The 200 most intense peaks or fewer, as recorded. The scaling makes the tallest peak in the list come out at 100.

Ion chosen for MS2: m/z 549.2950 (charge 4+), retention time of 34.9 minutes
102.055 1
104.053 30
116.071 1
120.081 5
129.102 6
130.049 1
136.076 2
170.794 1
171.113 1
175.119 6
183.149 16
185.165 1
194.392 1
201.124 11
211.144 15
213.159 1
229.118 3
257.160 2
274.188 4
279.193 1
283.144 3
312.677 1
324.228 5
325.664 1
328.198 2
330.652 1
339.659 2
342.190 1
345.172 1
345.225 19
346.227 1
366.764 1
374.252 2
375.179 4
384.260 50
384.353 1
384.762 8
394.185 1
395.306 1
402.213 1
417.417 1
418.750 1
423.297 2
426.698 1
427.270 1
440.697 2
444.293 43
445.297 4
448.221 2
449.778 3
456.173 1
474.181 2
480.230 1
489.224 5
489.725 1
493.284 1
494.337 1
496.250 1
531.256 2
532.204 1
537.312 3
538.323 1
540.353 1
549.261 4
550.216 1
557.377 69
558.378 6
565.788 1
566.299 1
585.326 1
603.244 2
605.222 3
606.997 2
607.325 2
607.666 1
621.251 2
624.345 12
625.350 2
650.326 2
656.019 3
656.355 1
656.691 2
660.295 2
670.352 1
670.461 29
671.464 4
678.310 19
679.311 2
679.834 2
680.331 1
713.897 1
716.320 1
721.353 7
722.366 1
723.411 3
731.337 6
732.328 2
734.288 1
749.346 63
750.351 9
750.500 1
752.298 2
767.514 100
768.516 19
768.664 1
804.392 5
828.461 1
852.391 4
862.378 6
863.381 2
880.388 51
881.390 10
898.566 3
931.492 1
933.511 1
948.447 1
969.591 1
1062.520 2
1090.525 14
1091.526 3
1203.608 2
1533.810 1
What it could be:
- DLFYTKKEFADLVSYARK (0.90)
PTMs: none; Calculated monoisotopic mass: 2193.1470 Da; Backbone bonds with an ion: 9 of 17; Measured neutral mass: 2193.151 Da
Assignments:
  102.06 Imm-E
  120.08 Imm-F
  129.10 y1-H2O+
  136.08 Imm-Y
  201.12 a2+
  229.12 b2+
  312.68 y5++
  374.25 y3+
  418.75 y7++
  537.31 y4+
  585.33 y10++
  607.00 y15+++
  607.33 y5-NH3+
  624.35 y5+
  625.35 y5+ isotope
  656.02 y16+++
  656.36 y16+++ isotope
  656.69 y16+++ 2nd isotope
  679.83 b11++
  680.33 b11++ isotope
  723.41 y6+
  828.46 y14++
  933.51 y8-H2O+
Apparently also in the isolation window: KFGDTEAMPLLVAVR (3+), giving y1+ 175.12, y2+ 274.19, y3+ 345.23, y4+ 444.29, b4+ 448.22, y5+ 557.38, y6+ 670.46, b6+ 678.31, b7+ 749.35, y7+ 767.51, b8+ 880.39, y9+ 969.59, b10+ 1090.53, b11+ 1203.61

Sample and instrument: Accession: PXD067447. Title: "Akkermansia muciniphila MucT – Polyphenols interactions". Material from Akkermansia muciniphila ATCC BAA-835 was analysed. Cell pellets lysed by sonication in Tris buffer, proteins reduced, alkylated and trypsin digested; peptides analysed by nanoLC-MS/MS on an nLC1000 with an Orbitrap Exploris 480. Cleaved with trypsin. MS2 spectra: HCD, acquired on Orbitrap Exploris 480.